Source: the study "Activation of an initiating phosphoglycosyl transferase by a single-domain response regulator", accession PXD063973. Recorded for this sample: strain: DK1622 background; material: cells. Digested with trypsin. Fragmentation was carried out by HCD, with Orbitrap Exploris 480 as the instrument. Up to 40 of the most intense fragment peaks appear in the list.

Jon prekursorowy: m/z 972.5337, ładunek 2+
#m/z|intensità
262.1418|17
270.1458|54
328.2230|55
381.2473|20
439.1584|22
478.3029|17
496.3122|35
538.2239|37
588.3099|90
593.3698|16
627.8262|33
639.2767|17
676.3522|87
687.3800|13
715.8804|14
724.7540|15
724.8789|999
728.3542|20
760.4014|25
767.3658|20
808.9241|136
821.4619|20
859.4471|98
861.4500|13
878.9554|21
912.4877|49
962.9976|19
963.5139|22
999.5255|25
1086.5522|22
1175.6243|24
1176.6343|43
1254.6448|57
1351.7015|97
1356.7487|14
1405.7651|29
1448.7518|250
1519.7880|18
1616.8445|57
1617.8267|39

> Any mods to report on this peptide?
No, nothing to report.

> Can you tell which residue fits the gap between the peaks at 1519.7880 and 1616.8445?
Peak-to-peak difference 97.0565; matches proline (P), residue mass 97.0528.

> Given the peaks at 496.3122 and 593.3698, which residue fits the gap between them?
The residue mass of proline (P) is 97.0528, which matches the gap of 97.0576.

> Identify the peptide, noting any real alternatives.
IITPAPPPASSPGAVPSTQR, 0.99

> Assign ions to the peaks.
724.8789 = y15++; 1448.7518 = y15; 808.9241 = y17++; 859.4471 = y18++; 1351.7015 = y14; 588.3099 = y5; 676.3522 = y14++; 1254.6448 = y13; 1616.8445 = y17; 328.2230 = b3; 270.1458 = int(TPA); 912.4877 = y9; 496.3122 = b5; 627.8262 = y13++; 999.5255 = y10; 760.4014 = y16++; 1086.5522 = y11; 1519.7880 = y16; 478.3029 = b5-H2O; 593.3698 = b6; 1356.7487 = b15; 715.8804 = y15-H2O++; 687.3800 = y6

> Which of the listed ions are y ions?
y5, y6, y9, y10, y11, y13, y14, y15, y16, y17 and y18.

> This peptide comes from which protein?
General secretion pathway protein D (gspD, Q1D9E0), residues 778 to 797.

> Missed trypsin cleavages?
The peptide contains none.